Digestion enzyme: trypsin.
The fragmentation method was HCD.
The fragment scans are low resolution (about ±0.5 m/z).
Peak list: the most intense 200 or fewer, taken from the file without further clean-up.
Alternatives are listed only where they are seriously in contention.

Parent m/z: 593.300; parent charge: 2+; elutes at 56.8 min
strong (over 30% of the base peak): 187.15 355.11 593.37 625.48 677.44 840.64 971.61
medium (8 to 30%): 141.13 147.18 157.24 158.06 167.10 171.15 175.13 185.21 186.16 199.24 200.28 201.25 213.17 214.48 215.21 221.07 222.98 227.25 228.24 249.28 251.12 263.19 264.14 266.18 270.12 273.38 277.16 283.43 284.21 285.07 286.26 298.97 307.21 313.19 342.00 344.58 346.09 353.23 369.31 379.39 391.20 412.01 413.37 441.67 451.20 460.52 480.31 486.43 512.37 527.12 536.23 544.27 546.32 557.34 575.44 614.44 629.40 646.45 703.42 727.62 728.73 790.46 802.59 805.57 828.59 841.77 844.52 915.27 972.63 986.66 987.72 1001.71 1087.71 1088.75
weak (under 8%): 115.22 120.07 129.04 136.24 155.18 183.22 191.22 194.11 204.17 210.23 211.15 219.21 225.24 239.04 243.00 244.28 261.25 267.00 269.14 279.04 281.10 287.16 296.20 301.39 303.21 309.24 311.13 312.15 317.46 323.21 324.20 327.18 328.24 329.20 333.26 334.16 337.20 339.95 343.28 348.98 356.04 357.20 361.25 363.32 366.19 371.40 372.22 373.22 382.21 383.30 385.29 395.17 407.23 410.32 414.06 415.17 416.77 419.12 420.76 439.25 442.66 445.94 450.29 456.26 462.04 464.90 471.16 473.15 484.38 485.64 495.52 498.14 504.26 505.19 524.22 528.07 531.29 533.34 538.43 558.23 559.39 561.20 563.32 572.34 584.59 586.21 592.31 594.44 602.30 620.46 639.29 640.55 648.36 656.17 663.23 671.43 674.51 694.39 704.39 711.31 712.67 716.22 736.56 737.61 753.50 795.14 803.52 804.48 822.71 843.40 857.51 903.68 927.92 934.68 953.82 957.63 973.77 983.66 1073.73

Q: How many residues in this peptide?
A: Residues: 10.

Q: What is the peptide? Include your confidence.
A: DVMSQIVEHK
Conf.: confident

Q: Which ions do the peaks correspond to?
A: y1 (147.18), a2 (187.15), b2 (215.21), y2 (284.21), b3-18 (328.24), y3 (413.37), y4 (512.37), b5-17 (544.27), y5 (625.48), y6 (753.50), y7 (840.64), y7 iso1 (841.77), y8 (971.61), y8 iso1 (972.63)